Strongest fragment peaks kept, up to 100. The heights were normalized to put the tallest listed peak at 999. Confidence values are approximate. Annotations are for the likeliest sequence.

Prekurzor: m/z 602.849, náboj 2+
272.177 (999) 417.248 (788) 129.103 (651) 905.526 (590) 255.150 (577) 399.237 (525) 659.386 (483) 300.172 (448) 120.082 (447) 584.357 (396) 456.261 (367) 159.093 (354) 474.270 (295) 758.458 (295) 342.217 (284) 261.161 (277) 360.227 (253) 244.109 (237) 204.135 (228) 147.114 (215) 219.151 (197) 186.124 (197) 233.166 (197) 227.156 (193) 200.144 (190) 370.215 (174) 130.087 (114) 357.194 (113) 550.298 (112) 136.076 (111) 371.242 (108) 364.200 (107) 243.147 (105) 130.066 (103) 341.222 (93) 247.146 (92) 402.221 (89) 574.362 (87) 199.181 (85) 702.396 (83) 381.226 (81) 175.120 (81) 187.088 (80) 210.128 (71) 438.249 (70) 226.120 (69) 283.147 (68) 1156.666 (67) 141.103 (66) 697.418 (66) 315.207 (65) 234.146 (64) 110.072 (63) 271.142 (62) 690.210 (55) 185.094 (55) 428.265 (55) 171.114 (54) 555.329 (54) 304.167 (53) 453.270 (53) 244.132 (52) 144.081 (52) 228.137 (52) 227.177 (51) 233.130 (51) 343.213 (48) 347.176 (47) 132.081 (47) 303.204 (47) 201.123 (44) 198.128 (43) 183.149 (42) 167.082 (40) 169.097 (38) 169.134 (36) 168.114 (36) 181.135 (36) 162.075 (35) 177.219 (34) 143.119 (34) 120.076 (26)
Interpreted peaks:
y1	147.11
y2	204.14
y3	303.20
y4	360.23
y5	417.25
y8	659.39
y9	758.46
y10	905.53
y10++	453.27
b2	300.17
y1-H2O	129.10
y1-NH3	130.09
y2-H2O	186.12
y4-H2O	342.22
a2	272.18
int GGK	243.15
int GGVG	271.14
int FVG	304.17
immonium F	120.08
immonium W	159.09
Matches:
1. WIFVGGKGGVGK (very high)
Modifications: none
Elemental formula: C58H89N15O13
Share of listed intensity explained: 49%
Protein match: ATPase GET3 (GET3, O43681)
Position in protein: 39-50
Organism: Homo sapiens
Residues the ladder does not order: W1-I2, G5-K7

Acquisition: Taxon: Homo sapiens. Digestion of the proteins employed trypsin. Fragmentation used: HCD.